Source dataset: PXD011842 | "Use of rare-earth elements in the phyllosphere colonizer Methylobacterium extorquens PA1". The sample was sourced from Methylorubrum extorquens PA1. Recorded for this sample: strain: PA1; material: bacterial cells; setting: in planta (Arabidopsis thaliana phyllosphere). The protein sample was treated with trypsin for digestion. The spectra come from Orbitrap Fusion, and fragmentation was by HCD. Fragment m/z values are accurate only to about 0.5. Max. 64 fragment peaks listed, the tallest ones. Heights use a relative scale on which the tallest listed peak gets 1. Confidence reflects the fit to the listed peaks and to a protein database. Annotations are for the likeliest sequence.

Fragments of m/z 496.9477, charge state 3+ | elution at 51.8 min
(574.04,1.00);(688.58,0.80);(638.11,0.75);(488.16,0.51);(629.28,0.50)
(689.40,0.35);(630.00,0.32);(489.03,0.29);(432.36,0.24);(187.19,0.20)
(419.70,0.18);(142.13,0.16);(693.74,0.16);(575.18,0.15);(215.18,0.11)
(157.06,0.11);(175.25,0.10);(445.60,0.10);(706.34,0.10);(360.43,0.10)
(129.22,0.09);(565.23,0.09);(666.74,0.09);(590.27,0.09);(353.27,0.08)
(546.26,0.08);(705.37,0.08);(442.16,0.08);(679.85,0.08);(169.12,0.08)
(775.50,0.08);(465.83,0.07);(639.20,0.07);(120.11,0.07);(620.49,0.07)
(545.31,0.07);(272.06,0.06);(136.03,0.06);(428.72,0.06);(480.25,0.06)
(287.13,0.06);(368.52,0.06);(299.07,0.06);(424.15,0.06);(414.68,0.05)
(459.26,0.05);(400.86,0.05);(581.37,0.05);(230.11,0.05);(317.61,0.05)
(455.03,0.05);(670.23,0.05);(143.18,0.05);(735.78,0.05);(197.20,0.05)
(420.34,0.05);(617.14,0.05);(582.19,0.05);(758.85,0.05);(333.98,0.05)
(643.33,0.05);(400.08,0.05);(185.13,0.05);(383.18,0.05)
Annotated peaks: 120.11 = imm F; 157.06 = y1-18; 175.25 = y1; 187.19 = a2; 197.20 = b2-18; 215.18 = b2; 400.08 = b4; 432.36 = y7^2+; 459.26 = y4; 545.31 = y9^2+; 574.04 = y10^2+; 638.11 = y11^2+; 688.58 = y12^2+
Best match: ITQGLLQEFGARR
Assignment confidence: 99%
Other candidates: n/a
Elemental formula: C65H109N21O19
Theoretical neutral mass: 1487.8209 Da
Error: +0.3 ppm
Bonds covered: 7 of 12
Precursor neutral mass: 1487.821 Da